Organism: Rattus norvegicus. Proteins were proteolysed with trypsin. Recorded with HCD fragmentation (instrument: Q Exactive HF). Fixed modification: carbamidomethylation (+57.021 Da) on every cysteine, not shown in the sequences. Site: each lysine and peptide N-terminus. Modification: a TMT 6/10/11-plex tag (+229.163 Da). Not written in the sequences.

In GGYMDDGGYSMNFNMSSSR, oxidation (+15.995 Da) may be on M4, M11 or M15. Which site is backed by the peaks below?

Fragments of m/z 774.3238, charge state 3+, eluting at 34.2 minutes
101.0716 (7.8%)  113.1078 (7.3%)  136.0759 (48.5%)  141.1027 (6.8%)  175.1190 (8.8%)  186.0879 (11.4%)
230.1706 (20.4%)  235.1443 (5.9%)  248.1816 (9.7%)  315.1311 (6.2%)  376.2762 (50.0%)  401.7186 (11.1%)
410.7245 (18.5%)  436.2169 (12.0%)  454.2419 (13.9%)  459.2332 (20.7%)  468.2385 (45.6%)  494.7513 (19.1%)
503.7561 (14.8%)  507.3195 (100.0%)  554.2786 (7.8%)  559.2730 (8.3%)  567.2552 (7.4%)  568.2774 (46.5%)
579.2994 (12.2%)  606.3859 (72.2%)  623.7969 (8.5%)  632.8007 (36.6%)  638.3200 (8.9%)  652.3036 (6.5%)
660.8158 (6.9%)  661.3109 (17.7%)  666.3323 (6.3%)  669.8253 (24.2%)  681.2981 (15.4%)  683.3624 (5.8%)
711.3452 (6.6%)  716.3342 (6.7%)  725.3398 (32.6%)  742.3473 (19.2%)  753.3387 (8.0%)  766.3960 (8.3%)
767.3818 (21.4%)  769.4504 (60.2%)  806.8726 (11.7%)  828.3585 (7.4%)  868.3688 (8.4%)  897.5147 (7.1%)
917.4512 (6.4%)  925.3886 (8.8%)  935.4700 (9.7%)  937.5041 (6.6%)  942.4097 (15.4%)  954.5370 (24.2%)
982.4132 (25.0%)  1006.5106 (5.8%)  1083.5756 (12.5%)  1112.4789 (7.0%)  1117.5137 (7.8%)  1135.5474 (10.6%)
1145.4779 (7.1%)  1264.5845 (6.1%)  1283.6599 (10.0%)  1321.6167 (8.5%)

The modification is placed on M11, which gives GGYMDDGGYSM(ox)NFNMSSSR. M11, not M15, is consistent with y6 at 681.2981, y7 at 828.3585 and y8 at 942.4097. Localization to M11 is in line with b4 at 638.3200, b6 at 868.3688 and b8 at 982.4132; localization to M4 is not.

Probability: 0.99
Annotated peaks: immonium Y (136.0759); y1 (175.1190); cleaved tag (230.1706); y4 (436.2169); y5 (567.2552); b4 (638.3200); y6 (681.2981); b5 (753.3387); y7 (828.3585); b6 (868.3688); b7 (925.3886); y8 (942.4097); b8 (982.4132); y10-CH4SO (1112.4789); b9 (1145.4779)